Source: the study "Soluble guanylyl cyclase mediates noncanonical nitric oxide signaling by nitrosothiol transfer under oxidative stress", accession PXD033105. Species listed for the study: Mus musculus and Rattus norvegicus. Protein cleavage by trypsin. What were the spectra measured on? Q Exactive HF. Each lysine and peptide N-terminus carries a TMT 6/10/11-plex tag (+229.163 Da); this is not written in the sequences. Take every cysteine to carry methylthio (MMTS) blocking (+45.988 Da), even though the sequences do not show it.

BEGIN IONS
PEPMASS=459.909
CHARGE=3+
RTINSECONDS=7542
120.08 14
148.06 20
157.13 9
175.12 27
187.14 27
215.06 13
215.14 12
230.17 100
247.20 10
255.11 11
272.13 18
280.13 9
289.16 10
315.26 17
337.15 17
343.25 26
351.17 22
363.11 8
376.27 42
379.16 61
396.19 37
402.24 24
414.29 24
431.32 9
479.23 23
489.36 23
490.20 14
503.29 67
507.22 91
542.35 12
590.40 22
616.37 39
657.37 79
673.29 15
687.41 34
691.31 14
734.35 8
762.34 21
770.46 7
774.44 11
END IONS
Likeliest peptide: CQPSAITLNR (0.99)
Mods: only the fixed ones
Share of listed intensity explained: 61%
Backbone bonds with an ion: 9 of 9
Precursor neutral mass: 1376.705 Da
Order not shown by the fragments: none
Labelled peaks: 175.12 y1 | 289.16 y2 | 402.24 y3 | 503.29 y4 | 616.37 y5 | 687.41 y6 | 774.44 y7 | 379.16 b1 | 507.22 b2 | 691.31 b4 | 762.34 b5 | 272.13 y2-17 | 490.20 b2-17 | 673.29 b4-18 | 351.17 a1 | 479.23 a2 | 734.35 a5 | 187.14 int(IT-28) | 215.14 int(IT) | 230.17 whole tag